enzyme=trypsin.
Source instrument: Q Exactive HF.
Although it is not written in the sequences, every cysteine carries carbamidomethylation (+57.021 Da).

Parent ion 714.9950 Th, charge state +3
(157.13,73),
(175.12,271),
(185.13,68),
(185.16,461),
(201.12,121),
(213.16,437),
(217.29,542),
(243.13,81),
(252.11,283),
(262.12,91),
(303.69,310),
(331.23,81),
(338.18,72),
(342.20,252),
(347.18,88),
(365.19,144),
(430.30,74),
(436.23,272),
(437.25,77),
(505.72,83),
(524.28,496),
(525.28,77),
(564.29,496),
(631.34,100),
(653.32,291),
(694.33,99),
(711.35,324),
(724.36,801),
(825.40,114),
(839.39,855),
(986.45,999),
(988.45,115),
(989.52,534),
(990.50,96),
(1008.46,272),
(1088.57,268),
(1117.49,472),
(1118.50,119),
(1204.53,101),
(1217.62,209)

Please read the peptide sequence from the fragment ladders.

The neutral mass is 2141.963 Da for the 3+ precursor at m/z 714.9950.

The y series is read from the C-terminus and starts from water plus a proton (19.018):
y1 175.12: +156.10 = R
y2 338.18: +163.06 = Y
y3 437.25: +99.07 = V
y4 524.28: +87.03 = S
y5 653.32: +129.04 = E
y6 724.36: +71.04 = A
y7 839.39: +115.03 = D
y8 986.45: +147.06 = F
y9 1117.49: +131.04 = M
y10 1204.53: +87.04 = S
Difference between MH+ and the last y ion: 938.44 = an unresolved gap

b ions: N-terminus first, starting mass one proton (1.007):
b2 252.11: +251.10 = possibly H + N
b3 365.19: +113.08 = L/I
b4 436.23: +71.04 = A
b5 564.29: +128.06 = Q
b6 711.35: +147.06 = F
b7 825.40: +114.05 = N

Across the two ladders, b 825.40 to the complement of y 1204.53: 114.05 = N

From these steps alone: {251.10}LAQFNNSMFDAESVYR. Each L may be isoleucine.

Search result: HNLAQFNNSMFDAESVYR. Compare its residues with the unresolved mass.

The gap of 251.10 is HN, calculated 251.102.
Its calculated mass is 2141.959 Da, and the precursor gives 2141.963.

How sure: 99%
Peak annotations: {"int. LA-CO": 157.13, "y1": 175.12, "int. LA": 185.13, "b2": 252.11, "int. FN": 262.12, "y2": 338.18, "b3-H2O": 347.18, "b3": 365.19, "b4": 436.23, "y3": 437.25, "y4": 524.28, "b5": 564.29, "y5": 653.32, "b6-NH3": 694.33, "b6": 711.35, "y6": 724.36, "b7": 825.40, "y7": 839.39, "y8": 986.45, "b9-H2O": 1008.46, "y9": 1117.49, "y10": 1204.53}
Another precursor seems to contribute: VLEVSDDEIVAIK, charge 2, m/z 715.39; its peaks: b2 213.16, y3 331.23, b3 342.20, y4 430.30, y9 989.52, y10 1088.57, y11 1217.62